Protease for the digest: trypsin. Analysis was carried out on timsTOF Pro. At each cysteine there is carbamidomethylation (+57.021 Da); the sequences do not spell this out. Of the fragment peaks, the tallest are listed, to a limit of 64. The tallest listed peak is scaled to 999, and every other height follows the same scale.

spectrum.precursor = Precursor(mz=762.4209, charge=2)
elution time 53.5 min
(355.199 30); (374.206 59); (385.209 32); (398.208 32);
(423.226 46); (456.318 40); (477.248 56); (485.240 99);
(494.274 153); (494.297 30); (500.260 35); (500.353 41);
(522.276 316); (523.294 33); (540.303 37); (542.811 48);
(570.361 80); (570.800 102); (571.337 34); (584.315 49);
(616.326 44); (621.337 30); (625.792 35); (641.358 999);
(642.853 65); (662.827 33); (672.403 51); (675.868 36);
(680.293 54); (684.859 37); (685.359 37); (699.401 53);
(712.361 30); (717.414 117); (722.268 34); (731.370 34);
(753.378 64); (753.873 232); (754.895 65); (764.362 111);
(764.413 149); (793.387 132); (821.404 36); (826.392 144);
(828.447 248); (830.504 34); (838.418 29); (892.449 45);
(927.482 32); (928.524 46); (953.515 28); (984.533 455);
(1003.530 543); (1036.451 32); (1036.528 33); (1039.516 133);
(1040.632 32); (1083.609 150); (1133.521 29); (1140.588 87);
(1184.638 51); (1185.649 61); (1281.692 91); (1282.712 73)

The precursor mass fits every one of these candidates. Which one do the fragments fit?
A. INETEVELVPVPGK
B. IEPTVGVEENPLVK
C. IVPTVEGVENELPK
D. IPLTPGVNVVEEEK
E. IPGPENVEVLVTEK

The peptide is IEPTVGVEENPLVK (B).

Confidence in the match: very high, 99%
Fragment assignments: 355.199 [internal PTVG] | 385.209 [internal VGVE] | 423.226 [b4-H2O] | 456.318 [y4] | 540.303 [b5] | 570.361 [y5] | 584.315 [y11-NH3++] | 641.358 [y12++] | 699.401 [y6] | 828.447 [y7] | 984.533 [y9] | 1083.609 [y10] | 1184.638 [y11] | 1185.649 [y11 13C] | 1281.692 [y12]